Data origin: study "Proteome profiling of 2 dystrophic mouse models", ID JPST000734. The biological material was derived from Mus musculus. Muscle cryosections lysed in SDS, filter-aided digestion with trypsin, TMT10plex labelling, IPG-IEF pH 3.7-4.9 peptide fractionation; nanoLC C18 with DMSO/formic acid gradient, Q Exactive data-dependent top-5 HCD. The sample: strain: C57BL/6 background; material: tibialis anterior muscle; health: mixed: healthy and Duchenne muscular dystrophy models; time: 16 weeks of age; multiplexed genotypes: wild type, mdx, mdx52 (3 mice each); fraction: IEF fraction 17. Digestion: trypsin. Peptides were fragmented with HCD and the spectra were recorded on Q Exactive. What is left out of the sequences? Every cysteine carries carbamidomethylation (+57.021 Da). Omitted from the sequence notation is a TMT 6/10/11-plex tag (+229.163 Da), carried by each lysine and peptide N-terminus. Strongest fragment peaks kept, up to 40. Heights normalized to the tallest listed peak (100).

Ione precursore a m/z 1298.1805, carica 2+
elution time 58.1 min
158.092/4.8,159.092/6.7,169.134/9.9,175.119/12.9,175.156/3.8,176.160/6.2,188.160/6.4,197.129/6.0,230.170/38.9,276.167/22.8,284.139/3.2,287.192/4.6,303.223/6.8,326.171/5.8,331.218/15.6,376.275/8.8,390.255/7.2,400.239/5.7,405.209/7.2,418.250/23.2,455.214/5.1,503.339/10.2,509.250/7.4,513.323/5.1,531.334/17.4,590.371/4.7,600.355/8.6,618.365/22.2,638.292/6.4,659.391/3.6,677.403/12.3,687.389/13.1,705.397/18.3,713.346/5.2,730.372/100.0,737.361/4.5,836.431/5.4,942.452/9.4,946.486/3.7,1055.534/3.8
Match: TSLSSPPWQEVVLPDPVEETR
Probability: 0.99
Elemental formula: C113[13C]4H184N27[15N]O38 | Theoretical neutral mass: 2594.3431 Da | Matched intensity: 91% | Cleavages seen: 11 of 20 | Source protein: Large ribosomal subunit protein bL21m (Mrpl21, Q9D1N9) | Location: 58-78 | Measured neutral mass: 2594.346 Da | Order taken from the database: P6-V12, P14-D15, P16-E18
Peak identities: y1-NH3 158.092, Imm-W 159.092, int(PV-CO) 169.134, y1 175.119, int(PV) 197.129, whole tag 230.170, y2 276.167, int(PW) 284.139, a1 303.223, int(LPD) 326.171, b1 331.218, a2 390.255, b2-H2O 400.239, y3 405.209, b2 418.250, int(PVEE) 455.214, a3 503.339, int(PPWQ) 509.250, b3-H2O 513.323, b3 531.334, a4 590.371, b4-H2O 600.355, b4 618.365, int(PPWQE) 638.292, a5 677.403, b5-H2O 687.389, b5 705.397, y6-NH3 713.346, y6 730.372, int(PPWQEV) 737.361, y8 942.452, y9 1055.534